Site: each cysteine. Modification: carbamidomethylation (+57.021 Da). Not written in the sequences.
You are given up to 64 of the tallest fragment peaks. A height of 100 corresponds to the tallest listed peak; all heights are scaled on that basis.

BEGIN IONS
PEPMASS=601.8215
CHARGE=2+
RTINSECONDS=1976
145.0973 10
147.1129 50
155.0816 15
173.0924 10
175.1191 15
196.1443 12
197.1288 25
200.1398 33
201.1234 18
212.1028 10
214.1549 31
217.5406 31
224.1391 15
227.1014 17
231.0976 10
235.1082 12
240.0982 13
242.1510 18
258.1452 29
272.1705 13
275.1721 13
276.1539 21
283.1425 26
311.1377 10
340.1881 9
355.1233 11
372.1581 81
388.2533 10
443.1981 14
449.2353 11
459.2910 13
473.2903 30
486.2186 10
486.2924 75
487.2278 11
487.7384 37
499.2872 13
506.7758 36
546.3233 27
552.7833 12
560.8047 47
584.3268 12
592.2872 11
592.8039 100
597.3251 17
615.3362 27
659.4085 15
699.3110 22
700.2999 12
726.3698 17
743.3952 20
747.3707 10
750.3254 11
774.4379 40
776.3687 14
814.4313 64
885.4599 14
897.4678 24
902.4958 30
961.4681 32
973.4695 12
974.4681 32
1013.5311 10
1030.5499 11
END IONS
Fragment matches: y1+ 147.1129, y2+ 275.1721, y3+ 388.2533, y4+ 459.2910, y5+ 546.3233, y6+ 659.4085, y7+ 774.4379, y8+ 902.4958, y9+ 1030.5499, b2+ 173.0924, y2-NH3+ 258.1452, y8-NH3+ 885.4599, y9-NH3+ 1013.5311, y9-H2O++ 506.7758, b2-H2O+ 155.0816, b3-H2O+ 283.1425, a2+ 145.0973
Call: ATQQDLSALQK
Estimated confidence: 99%
Lower-ranked matches: nothing close
Modified residues: none | Formula: C50H87N15O19 | Share of listed intensity explained: 24% | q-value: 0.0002 | From protein: Microtubule actin crosslinking factor 1 (MACF1, A0AAA9T0L5) | Protein positions: 3649-3659 | Taxon: Bos taurus | Measured neutral mass: 1201.628 Da
Apparently also in the isolation window: QLM(ox)AQEPLEK, 2+, precursor 601.81. Ions: b2+ 242.1510, y2+ 276.1539, y4+ 486.2924, y5+ 615.3362, y6+ 743.3952, y7+ 814.4313, y8+ 961.4681

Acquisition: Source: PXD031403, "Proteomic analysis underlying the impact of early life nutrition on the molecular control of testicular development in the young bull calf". The sample under study is from Bos taurus. The proteins were cleaved with trypsin. Spectra from Q Exactive, fragmentation method HCD.